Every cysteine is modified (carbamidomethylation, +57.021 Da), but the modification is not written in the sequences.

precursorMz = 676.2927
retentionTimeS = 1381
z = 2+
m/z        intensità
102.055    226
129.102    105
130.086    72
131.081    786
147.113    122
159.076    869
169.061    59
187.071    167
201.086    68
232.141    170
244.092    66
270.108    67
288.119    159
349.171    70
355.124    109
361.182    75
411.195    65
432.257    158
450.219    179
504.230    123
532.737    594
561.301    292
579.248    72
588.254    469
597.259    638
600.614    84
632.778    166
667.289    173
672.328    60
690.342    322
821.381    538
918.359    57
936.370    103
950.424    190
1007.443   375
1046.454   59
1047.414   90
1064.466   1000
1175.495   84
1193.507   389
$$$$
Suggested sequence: SAEGGEMEEREK, probability 99%
Elemental formula: C52H86N16O24S
Monoisotopic mass: 1350.5722 Da
Mass error: -1.0 ppm
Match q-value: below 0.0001
Protein: Calcium-transporting ATPase (Atp2b3, Q0VF55)
Residues the ladder does not order: R10-E11
Ions assigned: [(102.055, "immonium E"), (129.102, "y(1)-18"), (130.086, "y(1)-17"), (131.081, "a(2)"), (147.113, "y(1)"), (159.076, "b(2)"), (169.061, "int. EG-18"), (187.071, "int. EG"), (201.086, "int. AE"), (244.092, "int. EGG"), (270.108, "b(3)-18"), (288.119, "b(3)"), (411.195, "y(6)(2+)"), (432.257, "y(3)"), (504.230, "y(8)(2+)"), (532.737, "y(9)(2+)"), (561.301, "y(4)"), (588.254, "y(10)-18(2+)"), (597.259, "y(10)(2+)"), (632.778, "y(11)(2+)"), (667.289, "precursor-18(2+)"), (672.328, "y(5)-18"), (690.342, "y(5)"), (821.381, "y(6)"), (950.424, "y(7)"), (1007.443, "y(8)"), (1046.454, "y(9)-18"), (1064.466, "y(9)"), (1175.495, "y(10)-18"), (1193.507, "y(10)")]

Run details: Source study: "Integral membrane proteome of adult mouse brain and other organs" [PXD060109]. The biological material was derived from Mus musculus. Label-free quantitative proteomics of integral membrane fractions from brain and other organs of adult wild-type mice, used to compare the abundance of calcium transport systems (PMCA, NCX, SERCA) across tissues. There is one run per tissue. Sample details: genotype: wild type; material: forebrain; extract: integral membrane fraction (carbonate-extracted); time: adult. Protease for the digest: trypsin.